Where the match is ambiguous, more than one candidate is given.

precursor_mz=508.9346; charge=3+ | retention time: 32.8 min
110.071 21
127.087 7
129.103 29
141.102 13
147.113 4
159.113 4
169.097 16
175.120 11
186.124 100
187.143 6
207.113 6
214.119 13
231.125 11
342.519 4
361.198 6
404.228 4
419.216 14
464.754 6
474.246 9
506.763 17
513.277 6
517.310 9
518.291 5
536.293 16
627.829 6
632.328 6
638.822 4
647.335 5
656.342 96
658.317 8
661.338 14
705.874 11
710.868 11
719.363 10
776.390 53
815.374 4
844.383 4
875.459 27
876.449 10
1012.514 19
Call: NVGGGKHVGSDLTQR (prob. 0.99)
PTMs: none
Error: +1.0 ppm
Backbone bonds with an ion: 11 of 14
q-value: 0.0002
Residues the ladder does not order: G4-K6, T13-Q14
Peak assignments:
- imm H, 110.071
- y_1, 175.120
- a_2, 186.124
- b_2, 214.119
- y_3, 404.228
- y_9++, 506.763
- b_6, 513.277
- y_4, 517.310
- y_12++, 627.829
- y_5, 632.328
- y_13-H2O++, 647.335
- y_13++, 656.342
- y_14++, 705.874
- y_6, 719.363
- y_7, 776.390
- y_8, 875.459
- y_9, 1012.514

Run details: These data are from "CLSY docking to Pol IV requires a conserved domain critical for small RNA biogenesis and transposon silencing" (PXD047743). Source organism: Arabidopsis thaliana. Conditions of this sample: material: flowers, immunoprecipitated. Cleavage enzyme: trypsin. MS/MS acquired on Q Exactive.